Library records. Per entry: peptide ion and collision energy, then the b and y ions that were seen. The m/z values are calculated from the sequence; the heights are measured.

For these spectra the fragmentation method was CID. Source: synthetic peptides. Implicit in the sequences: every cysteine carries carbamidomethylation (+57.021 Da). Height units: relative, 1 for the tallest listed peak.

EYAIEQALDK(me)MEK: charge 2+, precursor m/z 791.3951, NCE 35
276.155 0.06 (y2)
293.113 0.04 (b2)
364.150 0.12 (b3)
389.212 0.06 (y6++)
407.196 0.07 (y3)
477.234 0.05 (b4)
488.760 0.06 (y8++)
549.307 1.00 (y4)
553.282 0.09 (y9++)
588.301 0.12 (b10++)
606.277 0.03 (b5)
609.824 0.18 (y10++)
645.342 0.42 (y11++)
653.821 0.03 (b11++)
664.333 0.18 (y5)
718.342 0.15 (b12++)
726.874 0.23 (y12++)
734.336 0.15 (b6)
777.417 0.22 (y6)
805.373 0.08 (b7)
848.455 0.24 (y7)
918.457 0.13 (b8)
976.513 0.22 (y8)
1033.484 0.48 (b9)
1105.556 0.52 (y9)
1175.594 0.04 (b10)
1218.640 0.15 (y10)
1289.677 0.11 (y11)
1306.635 0.19 (b11)
1435.677 0.30 (b12)
1452.740 0.03 (y12)

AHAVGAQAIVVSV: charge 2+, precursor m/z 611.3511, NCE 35
205.118 0.14 (y2)
304.187 0.14 (y3)
353.685 0.02 (b8++)
379.209 0.02 (b4)
403.255 0.17 (y4)
410.227 0.14 (b9++)
459.761 0.74 (b10++)
507.267 0.05 (b6)
509.296 1.00 (b11++)
516.339 0.06 (y5)
552.812 0.65 (b12++)
575.833 0.21 (y12++)
587.376 0.05 (y6)
635.326 0.05 (b7)
706.363 0.06 (b8)
715.435 0.03 (y7)
786.472 0.03 (y8)
819.447 0.44 (b9)
843.493 0.02 (y9)
918.516 0.56 (b10)
1017.584 0.35 (b11)

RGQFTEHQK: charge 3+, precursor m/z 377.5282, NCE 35
147.113 0.12 (y1)
206.619 0.06 (y3++)
214.130 0.09 (b2)
245.132 0.09 (b4++)
271.140 0.06 (y4++)
275.171 0.12 (y2)
295.656 0.09 (b5++)
321.664 0.09 (y5++)
342.188 0.66 (b3)
360.177 1.00 (b6++)
395.198 0.22 (y6++)
412.230 0.25 (y3)
428.707 0.72 (b7++)
459.227 0.09 (y7++)
487.738 0.09 (y8++)
489.257 0.31 (b4)
492.736 0.25 (b8++)
541.273 0.22 (y4)
590.305 0.03 (b5)
642.321 0.09 (y5)
719.347 0.06 (b6)

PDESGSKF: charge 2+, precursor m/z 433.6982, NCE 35
166.086 0.41 (y1)
213.087 0.68 (b2)
263.137 0.01 (y5++)
294.181 0.13 (y2)
327.658 0.02 (y6++)
342.130 0.81 (b3)
351.159 0.11 (b7++)
381.213 0.07 (y3)
385.172 0.03 (y7++)
429.162 0.04 (b4)
438.235 0.04 (y4)
486.183 0.05 (b5)
525.267 0.64 (y5)
573.215 0.33 (b6)
654.309 1.00 (y6)
701.310 0.69 (b7)
769.336 0.71 (y7)

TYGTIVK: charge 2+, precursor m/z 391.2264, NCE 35
147.113 0.01 (y1)
265.118 0.24 (b2)
322.140 0.01 (b3)
340.703 0.03 (y6++)
460.313 0.01 (y4)
517.334 1.00 (y5)
680.398 0.05 (y6)

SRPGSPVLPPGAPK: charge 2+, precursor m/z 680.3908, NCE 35
244.140 0.30 (b2)
315.203 0.03 (y3)
341.193 0.02 (b3)
372.224 0.03 (y4)
398.215 0.01 (b4)
438.271 0.08 (y9++)
446.256 0.03 (b9++)
469.277 0.10 (y5)
481.787 0.05 (y10++)
485.247 0.05 (b5)
494.782 0.02 (b10++)
510.298 0.01 (y11++)
523.293 0.04 (b11++)
558.824 0.19 (y12++)
566.330 0.76 (y6)
582.299 0.02 (b6)
607.338 0.07 (b13++)
778.482 0.03 (y8)
794.452 0.92 (b8)
875.535 0.08 (y9)
891.505 0.07 (b9)
962.567 0.01 (y10)
988.557 0.02 (b10)
1019.588 0.02 (y11)
1045.579 0.06 (b11)
1116.616 1.00 (b12)
1213.669 0.03 (b13)

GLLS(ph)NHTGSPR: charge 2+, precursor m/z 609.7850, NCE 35
175.119 0.03 (y1)
272.172 0.51 (y2)
284.197 0.12 (b3)
327.670 0.03 (y6++)
351.652 0.01 (b6++)
359.204 0.25 (y3)
384.691 0.02 (y7++)
416.225 0.49 (y4)
451.195 0.10 (b4)
468.190 0.28 (y8++)
474.203 0.12 (b9++)
517.273 0.73 (y5)
522.729 0.11 (b10++)
524.732 0.30 (y9++)
565.238 0.19 (b5)
581.274 1.00 (y10++)
654.332 0.19 (y6)
702.297 0.17 (b6)
768.375 0.31 (y7)
803.345 0.15 (b7)
860.366 0.09 (b8)
935.373 0.17 (y8)
947.398 0.12 (b9)
1044.451 0.04 (b10)
1048.457 0.06 (y9)

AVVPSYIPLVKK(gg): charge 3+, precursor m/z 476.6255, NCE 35
171.113 0.18 (b2)
270.181 0.22 (b3)
349.732 0.91 (y5++)
367.234 0.01 (b4)
389.251 0.02 (y2)
406.274 0.02 (y6++)
488.319 0.06 (y3)
579.848 1.00 (y9++)
601.403 0.05 (y4)
617.329 0.16 (b6)
629.382 0.78 (y10++)
698.456 0.30 (y5)
730.413 0.19 (b7)

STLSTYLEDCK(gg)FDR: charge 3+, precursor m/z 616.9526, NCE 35
189.087 0.06 (b2)
290.146 0.02 (y2)
302.171 0.01 (b3)
340.180 0.01 (y4++)
389.203 0.03 (b4)
420.195 0.08 (y5++)
437.214 0.06 (y3)
477.709 0.12 (y6++)
490.251 0.01 (b5)
542.230 0.15 (y7++)
598.772 0.30 (y8++)
653.314 0.01 (b6)
679.352 0.04 (y4)
680.304 0.19 (y9++)
730.827 0.24 (y10++)
774.343 0.71 (y11++)
830.885 1.00 (y12++)
837.869 0.02 (b13++)
839.383 0.03 (y5)
881.409 0.02 (y13++)
954.410 0.03 (y6)
1083.452 0.01 (y7)

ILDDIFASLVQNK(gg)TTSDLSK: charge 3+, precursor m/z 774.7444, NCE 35
227.175 0.06 (b2)
234.145 0.01 (y2)
342.202 0.05 (b3)
347.229 0.03 (y3)
457.229 0.15 (b4)
462.256 0.03 (y4)
497.264 0.03 (y8++)
549.288 0.03 (y5)
554.286 0.07 (y9++)
570.313 0.14 (b5)
618.315 0.05 (y10++)
650.336 0.07 (y6)
667.849 0.23 (y11++)
717.382 0.11 (b6)
724.391 0.18 (y12++)
751.383 0.12 (y7)
767.907 0.02 (y13++)
786.425 0.01 (b13++)
788.419 0.03 (b7)
803.426 0.41 (y14++)
836.949 0.01 (b14++)
875.451 0.04 (b8)
876.960 0.90 (y15++)
933.502 0.08 (y16++)
988.535 0.06 (b9)
991.015 0.34 (y17++)
993.521 0.04 (y8)
1045.044 0.02 (b18++)
1048.529 1.00 (y18++)
1087.603 0.03 (b10)
1088.560 0.02 (b19++)
1105.071 0.18 (y19++)
1107.564 0.04 (y9)
1215.662 0.01 (b11)
1235.623 0.03 (y10)
1334.691 0.02 (y11)

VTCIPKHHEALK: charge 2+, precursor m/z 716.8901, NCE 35
260.197 0.02 (y2)
331.234 0.07 (y3)
361.154 0.13 (b3)
460.277 0.05 (y4)
474.238 0.08 (b4)
480.275 0.07 (y8++)
536.817 0.02 (y9++)
551.777 0.03 (b9++)
587.295 0.10 (b10++)
597.336 0.11 (y5)
616.832 0.21 (y10++)
643.837 0.59 (b11++)
667.356 0.11 (y11++)
699.386 0.17 (b6)
734.394 0.14 (y6)
862.489 0.02 (y7)
959.542 1.00 (y8)
973.504 0.05 (b8)
1072.626 0.07 (y9)
1102.546 0.09 (b9)
1173.583 0.05 (b10)
1232.657 0.02 (y10)
1286.667 0.03 (b11)

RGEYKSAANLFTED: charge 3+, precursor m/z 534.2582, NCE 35
263.087 0.05 (y2)
364.135 0.10 (y3)
432.222 0.07 (b8++)
489.244 0.15 (b9++)
506.236 0.01 (b4)
511.203 0.09 (y4)
545.786 0.14 (b10++)
619.320 0.51 (b11++)
624.288 0.02 (y5)
669.844 0.51 (b12++)
734.365 1.00 (b13++)

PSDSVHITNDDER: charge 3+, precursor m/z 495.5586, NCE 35
175.119 0.03 (y1)
185.092 0.03 (b2)
267.611 0.01 (y4++)
300.119 0.04 (b3)
304.162 0.37 (y2)
312.143 0.17 (b6++)
368.685 0.09 (b7++)
375.157 0.01 (y6++)
387.151 0.02 (b4)
419.188 0.09 (y3)
431.699 0.03 (y7++)
476.230 1.00 (b9++)
486.219 0.09 (b5)
500.228 0.02 (y8++)
533.744 0.04 (b10++)
534.215 0.04 (y4)
549.762 0.02 (y9++)
591.257 0.51 (b11++)
593.278 0.06 (y10++)
623.278 0.16 (b6)
648.258 0.07 (y5)
650.792 0.20 (y11++)
655.778 0.02 (b12++)
694.308 0.21 (y12++)
736.362 0.04 (b7)
749.306 0.19 (y6)
862.390 0.07 (y7)

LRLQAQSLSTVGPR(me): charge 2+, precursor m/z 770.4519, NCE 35
270.192 0.11 (b2)
286.187 0.06 (y2)
343.209 0.20 (y3)
383.277 0.16 (b3)
399.235 0.04 (b7++)
415.740 0.07 (y8++)
442.277 0.25 (y4)
455.777 0.05 (b8++)
479.769 0.06 (y9++)
499.293 0.32 (b9++)
511.335 0.14 (b4)
515.288 0.07 (y10++)
543.325 0.23 (y5)
549.817 0.09 (b10++)
579.317 0.06 (y11++)
582.372 0.32 (b5)
599.351 0.07 (b11++)
627.862 0.04 (b12++)
630.357 0.48 (y6)
635.859 0.03 (y12++)
676.388 0.02 (b13++)
710.431 0.41 (b6)
713.910 0.51 (y13++)
743.441 0.30 (y7)
797.463 0.14 (b7)
830.473 0.65 (y8)
910.547 0.32 (b8)
958.532 0.62 (y9)
997.579 0.26 (b9)
1029.569 0.63 (y10)
1098.627 0.33 (b10)
1157.627 0.35 (y11)
1197.695 1.00 (b11)
1254.716 0.57 (b12)
1270.711 0.77 (y12)
1351.769 0.41 (b13)